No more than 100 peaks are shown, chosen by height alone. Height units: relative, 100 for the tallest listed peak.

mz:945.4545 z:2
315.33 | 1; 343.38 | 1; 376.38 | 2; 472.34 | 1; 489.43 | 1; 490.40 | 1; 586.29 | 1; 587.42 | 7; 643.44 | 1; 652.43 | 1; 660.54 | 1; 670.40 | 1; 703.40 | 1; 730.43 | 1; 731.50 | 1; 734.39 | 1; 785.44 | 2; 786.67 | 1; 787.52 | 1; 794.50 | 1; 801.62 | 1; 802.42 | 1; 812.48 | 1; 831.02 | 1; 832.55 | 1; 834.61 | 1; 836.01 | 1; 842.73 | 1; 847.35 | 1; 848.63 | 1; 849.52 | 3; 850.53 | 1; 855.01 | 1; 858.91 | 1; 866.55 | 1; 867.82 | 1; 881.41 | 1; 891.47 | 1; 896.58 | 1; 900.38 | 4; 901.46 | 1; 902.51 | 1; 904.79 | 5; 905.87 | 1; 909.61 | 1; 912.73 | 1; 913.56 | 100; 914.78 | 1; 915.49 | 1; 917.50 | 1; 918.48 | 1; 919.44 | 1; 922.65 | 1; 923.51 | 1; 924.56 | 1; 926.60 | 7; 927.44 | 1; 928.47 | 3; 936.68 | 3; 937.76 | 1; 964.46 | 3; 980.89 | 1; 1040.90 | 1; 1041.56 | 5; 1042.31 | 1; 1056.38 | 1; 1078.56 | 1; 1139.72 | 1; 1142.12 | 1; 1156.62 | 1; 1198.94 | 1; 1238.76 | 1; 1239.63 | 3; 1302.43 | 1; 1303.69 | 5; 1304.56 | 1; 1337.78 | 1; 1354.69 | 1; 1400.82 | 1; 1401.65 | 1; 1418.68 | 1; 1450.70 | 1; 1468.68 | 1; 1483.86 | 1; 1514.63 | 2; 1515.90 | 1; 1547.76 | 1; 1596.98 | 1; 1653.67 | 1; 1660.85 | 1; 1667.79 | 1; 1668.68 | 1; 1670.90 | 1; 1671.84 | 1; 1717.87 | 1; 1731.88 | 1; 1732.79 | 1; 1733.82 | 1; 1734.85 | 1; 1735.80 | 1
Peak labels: 587.42 = b3 | 849.52 = b5 | 850.53 = b5 13C | 926.60 = y5 | 927.44 = y5 13C | 936.68 = parent-H2O²⁺ | 964.46 = b6 | 1041.56 = y6 | 1303.69 = y8 | 1304.56 = y8 13C
Proposed peptide: [TMT6plex]-IEDM[Oxidation]DDNC[Carbamidomethyl]YLK[TMT6plex]
Conf.: 99%
Next best: -
Mods: a TMT 6/10/11-plex tag on the N-terminus, oxidation on M4, carbamidomethylation on C8 and a TMT 6/10/11-plex tag on K11 | Elemental formula: C74[13C]8H130N16[15N]2O28S2 | Calculated mass: 1888.8952 Da | Error: -0.4 ppm | Protein match: CD48 antigen (CD48, P09326) | Organism: Homo sapiens | Neutral mass: 1888.894 Da | Residues the ladder does not order: I1-D3, M4-D5, N7-K11

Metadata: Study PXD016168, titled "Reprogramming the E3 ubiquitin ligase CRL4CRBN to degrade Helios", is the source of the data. Taxonomy: Homo sapiens. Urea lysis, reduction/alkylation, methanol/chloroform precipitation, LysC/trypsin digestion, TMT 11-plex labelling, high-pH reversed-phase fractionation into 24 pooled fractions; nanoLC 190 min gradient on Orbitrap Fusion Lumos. Experimental condition: run type: fraction series; strain: Jurkat; material: cells; health: T-cell acute lymphoblastic leukemia cell line; time: 4 hours; tmt channels: vehicle (DMSO) x3, ALV1 1 µM, ALV2 1 µM; fraction: 12. The digestion used trypsin. Spectra from Orbitrap Fusion Lumos, fragmentation method CID. MS2 resolution: low (0.5 m/z tolerance).